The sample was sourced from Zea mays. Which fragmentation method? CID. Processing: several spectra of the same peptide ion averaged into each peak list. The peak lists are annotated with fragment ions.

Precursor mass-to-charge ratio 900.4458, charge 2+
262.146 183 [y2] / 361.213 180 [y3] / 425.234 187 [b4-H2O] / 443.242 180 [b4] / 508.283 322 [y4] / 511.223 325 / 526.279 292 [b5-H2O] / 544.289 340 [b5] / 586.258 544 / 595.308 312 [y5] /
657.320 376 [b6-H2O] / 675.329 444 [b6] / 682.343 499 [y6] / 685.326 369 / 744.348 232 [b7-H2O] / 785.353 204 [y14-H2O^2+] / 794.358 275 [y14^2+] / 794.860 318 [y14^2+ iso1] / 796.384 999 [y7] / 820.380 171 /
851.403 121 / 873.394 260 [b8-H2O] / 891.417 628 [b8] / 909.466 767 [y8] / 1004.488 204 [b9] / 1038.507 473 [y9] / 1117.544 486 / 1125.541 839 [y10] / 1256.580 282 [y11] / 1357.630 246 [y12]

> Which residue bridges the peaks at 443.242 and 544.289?
The interval measures 101.047 and matches threonine (T), residue mass 101.048.

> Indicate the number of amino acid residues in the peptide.
It contains 16 residues.

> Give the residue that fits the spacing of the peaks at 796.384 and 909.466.
The match is leucine or isoleucine (L/I): gap 113.082, residue mass 113.084.

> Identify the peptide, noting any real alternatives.
VLTETMSELNSSFVSR
Assignment confidence: almost certain, 99%
Other contenders: -